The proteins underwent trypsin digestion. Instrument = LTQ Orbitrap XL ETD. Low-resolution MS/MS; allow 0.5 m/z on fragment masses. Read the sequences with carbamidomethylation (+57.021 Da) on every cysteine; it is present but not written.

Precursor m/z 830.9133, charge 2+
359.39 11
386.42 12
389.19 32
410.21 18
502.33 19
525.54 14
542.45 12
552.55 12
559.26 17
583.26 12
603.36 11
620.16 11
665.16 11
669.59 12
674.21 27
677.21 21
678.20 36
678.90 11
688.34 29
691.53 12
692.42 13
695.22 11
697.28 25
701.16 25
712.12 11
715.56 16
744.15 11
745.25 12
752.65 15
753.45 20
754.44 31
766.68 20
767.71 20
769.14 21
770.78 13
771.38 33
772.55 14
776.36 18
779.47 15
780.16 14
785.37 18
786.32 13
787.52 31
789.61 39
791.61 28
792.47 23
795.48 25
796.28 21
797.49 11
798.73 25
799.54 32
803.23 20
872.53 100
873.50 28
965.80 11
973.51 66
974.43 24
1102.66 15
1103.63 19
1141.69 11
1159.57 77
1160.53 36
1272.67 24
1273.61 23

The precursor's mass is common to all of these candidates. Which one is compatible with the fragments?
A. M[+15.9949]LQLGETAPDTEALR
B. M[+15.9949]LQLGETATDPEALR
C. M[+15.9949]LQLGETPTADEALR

The answer is M[+15.9949]LQLGETPTADEALR, option C. Matched b and y ions by option: 12 for A, 12 for B and 14 for C.

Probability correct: 0.99
Peak annotations:
- 359.39: y3
- 389.19: b3
- 502.33: b4
- 559.26: b5
- 603.36: y5
- 688.34: b6
- 771.38: b7-H2O
- 772.55: b7-H2O iso1
- 872.53: y8
- 873.50: y8 iso1
- 973.51: y9
- 974.43: y9 iso1
- 1102.66: y10
- 1159.57: y11
- 1160.53: y11 iso1
- 1272.67: y12
- 1273.61: y12 iso1